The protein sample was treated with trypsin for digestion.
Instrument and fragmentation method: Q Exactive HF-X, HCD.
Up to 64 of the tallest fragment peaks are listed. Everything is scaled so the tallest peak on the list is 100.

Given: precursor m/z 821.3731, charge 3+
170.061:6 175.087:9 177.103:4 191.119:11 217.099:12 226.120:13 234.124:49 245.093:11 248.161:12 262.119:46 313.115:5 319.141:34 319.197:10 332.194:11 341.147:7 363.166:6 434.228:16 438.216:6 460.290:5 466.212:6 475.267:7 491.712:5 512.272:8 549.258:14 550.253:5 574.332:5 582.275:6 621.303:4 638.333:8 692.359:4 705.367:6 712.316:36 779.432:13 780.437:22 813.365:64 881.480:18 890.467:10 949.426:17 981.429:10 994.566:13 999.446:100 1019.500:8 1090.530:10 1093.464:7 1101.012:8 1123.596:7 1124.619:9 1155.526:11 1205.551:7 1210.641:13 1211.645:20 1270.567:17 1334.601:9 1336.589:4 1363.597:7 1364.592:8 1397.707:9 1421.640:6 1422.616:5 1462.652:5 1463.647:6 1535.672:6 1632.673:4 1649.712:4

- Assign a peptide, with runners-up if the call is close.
    NFGFVTFNNSEDAENAMNKANK, very high

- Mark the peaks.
  a2 234.12; b2-NH3 245.09; b2 262.12; b3 319.14; y3 332.19; int TFN 363.17; a4 438.22; y4 460.29; b4 466.21; y5 574.33; y6 705.37; y8 890.47; y17++ 949.43; y9 1019.50; y10 1090.53; y20++ 1101.01; y11 1205.55; y12 1334.60; y13 1421.64; y14 1535.67; y15-NH3 1632.67; y15 1649.71

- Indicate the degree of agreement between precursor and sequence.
  Compared with the calculated m/z (821.3729), the error amounts to +0.3 ppm.

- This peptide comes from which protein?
  Transformer-2 protein homolog beta, putative (PF3D7_1002400.1, Q8IK12), residues 62 to 83; it is shared, with other genes numbering 1.

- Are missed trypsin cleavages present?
  The number of missed sites is 1: after K19.

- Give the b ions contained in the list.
  b2, b3 and b4.